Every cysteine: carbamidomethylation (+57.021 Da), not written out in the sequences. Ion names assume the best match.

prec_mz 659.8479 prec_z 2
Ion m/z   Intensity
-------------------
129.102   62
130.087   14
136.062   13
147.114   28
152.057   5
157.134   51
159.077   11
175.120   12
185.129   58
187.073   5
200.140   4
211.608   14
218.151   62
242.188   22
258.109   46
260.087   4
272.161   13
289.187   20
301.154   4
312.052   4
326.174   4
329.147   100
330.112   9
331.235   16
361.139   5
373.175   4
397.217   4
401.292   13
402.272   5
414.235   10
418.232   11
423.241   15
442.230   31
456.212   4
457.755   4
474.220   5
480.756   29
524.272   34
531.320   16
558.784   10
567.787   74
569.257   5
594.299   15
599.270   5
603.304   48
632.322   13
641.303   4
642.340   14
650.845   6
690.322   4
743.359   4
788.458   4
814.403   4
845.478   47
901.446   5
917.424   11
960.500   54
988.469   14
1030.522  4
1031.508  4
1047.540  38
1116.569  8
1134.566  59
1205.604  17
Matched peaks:
m/z 147.11: y1 +K
m/z 218.15: y2 +A
m/z 289.19: y3 +A
m/z 418.23: y4 +E
m/z 531.32: y5 +I
m/z 788.46: y7 +KE
m/z 845.48: y8 +G
m/z 423.24: y8²⁺
m/z 960.50: y9 +N[Deamidated]
m/z 480.76: y9²⁺
m/z 1047.54: y10 +S
m/z 524.27: y10²⁺
m/z 1134.57: y11 +S
m/z 567.79: y11²⁺
m/z 1205.60: y12 +A
m/z 603.30: y12²⁺
m/z 185.13: b2 +IA
m/z 272.16: b3 +S
m/z 474.22: b5 +SN[Deamidated]
m/z 1030.52: b10
m/z 129.10: y1-H2O
m/z 130.09: y1-NH3
m/z 200.14: y2-H2O
m/z 642.34: y6-H2O
m/z 414.24: y8-H2O²⁺
m/z 1116.57: y11-H2O
m/z 558.78: y11-H2O²⁺
m/z 594.30: y12-H2O²⁺
m/z 456.21: b5-H2O
m/z 442.23: b9-H2O²⁺
m/z 157.13: a2
m/z 650.85: p-H2O²⁺
m/z 159.08: internal AS
m/z 260.09: internal SN[Deamidated]G
m/z 301.15: internal N[Deamidated]GK
m/z 361.14: internal ASSN[Deamidated]
Candidates: {"IASSN[Deamidated]GKEIEAAK": "99%"}
Modified residues: deamidation on N5; Molecular formula: C55H95N15O22; Calculated monoisotopic mass: 1317.6776 Da; Precursor mass error: +2.8 ppm; Intensity explained: 72%; Backbone bonds with an ion: 11 of 12; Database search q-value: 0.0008; Protein: Polyribonucleotide nucleotidyltransferase (pnp, Q57A96); Taxon: Brucella abortus; Precursor neutral mass: 1317.681 Da

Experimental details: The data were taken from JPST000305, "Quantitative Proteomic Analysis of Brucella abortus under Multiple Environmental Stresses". The sample under study is from Brucella abortus. Sample conditions: strain: 104-M; material: cells. The enzyme used for digestion was trypsin. Instrument used: Q Exactive.